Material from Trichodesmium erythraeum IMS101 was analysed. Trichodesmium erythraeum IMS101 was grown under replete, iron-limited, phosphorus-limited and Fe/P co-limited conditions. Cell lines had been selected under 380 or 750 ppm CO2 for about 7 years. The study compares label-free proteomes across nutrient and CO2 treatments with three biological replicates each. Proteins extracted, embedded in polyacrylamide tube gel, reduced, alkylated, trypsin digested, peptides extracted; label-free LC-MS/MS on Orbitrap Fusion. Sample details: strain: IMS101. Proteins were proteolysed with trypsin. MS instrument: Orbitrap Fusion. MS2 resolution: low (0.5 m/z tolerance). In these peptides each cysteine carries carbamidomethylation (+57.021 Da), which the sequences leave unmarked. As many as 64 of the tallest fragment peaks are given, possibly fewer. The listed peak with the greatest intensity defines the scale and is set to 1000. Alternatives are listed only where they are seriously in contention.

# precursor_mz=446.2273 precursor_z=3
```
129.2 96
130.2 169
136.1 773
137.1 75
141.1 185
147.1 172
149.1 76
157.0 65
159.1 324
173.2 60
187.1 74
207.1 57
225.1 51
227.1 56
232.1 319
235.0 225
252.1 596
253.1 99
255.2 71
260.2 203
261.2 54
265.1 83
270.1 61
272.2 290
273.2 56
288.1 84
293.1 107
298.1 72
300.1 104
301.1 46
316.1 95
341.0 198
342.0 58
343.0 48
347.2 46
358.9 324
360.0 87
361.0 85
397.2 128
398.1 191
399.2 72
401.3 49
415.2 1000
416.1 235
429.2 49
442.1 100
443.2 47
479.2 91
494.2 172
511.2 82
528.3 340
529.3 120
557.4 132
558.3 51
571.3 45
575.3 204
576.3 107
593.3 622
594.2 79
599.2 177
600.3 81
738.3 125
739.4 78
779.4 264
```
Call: NHYLAYEWLK
Est. probability: 0.99
Formula: C65H89N15O16; Monoisotopic mass: 1335.6612 Da; Mass error: -0.8 ppm; Share of listed intensity explained: 52%; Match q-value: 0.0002; Protein: Glycine amidinotransferase (Tery_3130, Q10ZR4); Location: 227-236; Species: Trichodesmium erythraeum; Observed mass: 1335.660 Da; Order taken from the database: N1-H2, E7-W8
Assignments:
```
129.2 96 [unknown]
130.2 169 [unknown]
136.1 773 [imm(Y)]
137.1 75 [unknown]
141.1 185 [unknown]
147.1 172 [y1]
149.1 76 [unknown]
157.0 65 [unknown]
159.1 324 [imm(W)]
173.2 60 [unknown]
187.1 74 [unknown]
207.1 57 [unknown]
225.1 51 [unknown]
227.1 56 [unknown]
232.1 319 [unknown]
235.0 225 [b2-NH3]
252.1 596 [b2]
253.1 99 [unknown]
255.2 71 [unknown]
260.2 203 [y2]
261.2 54 [unknown]
265.1 83 [unknown]
270.1 61 [unknown]
272.2 290 [unknown]
273.2 56 [unknown]
288.1 84 [y4++]
293.1 107 [unknown]
298.1 72 [unknown]
300.1 104 [b5++]
301.1 46 [unknown]
316.1 95 [unknown]
341.0 198 [unknown]
342.0 58 [unknown]
343.0 48 [unknown]
347.2 46 [unknown]
358.9 324 [unknown]
360.0 87 [unknown]
361.0 85 [unknown]
397.2 128 [b3-H2O]
398.1 191 [b3-NH3]
399.2 72 [b3-NH3 isotope]
401.3 49 [unknown]
415.2 1000 [b3]
416.1 235 [b3 isotope]
429.2 49 [y3-NH3]
442.1 100 [unknown]
443.2 47 [unknown]
479.2 91 [unknown]
494.2 172 [unknown]
511.2 82 [b4-NH3]
528.3 340 [b4]
529.3 120 [b4 isotope]
557.4 132 [unknown]
558.3 51 [unknown]
571.3 45 [unknown]
575.3 204 [y4]
576.3 107 [unknown]
593.3 622 [unknown]
594.2 79 [unknown]
599.2 177 [b5]
600.3 81 [b5 isotope]
738.3 125 [y5]
739.4 78 [y5 isotope]
779.4 264 [unknown]
```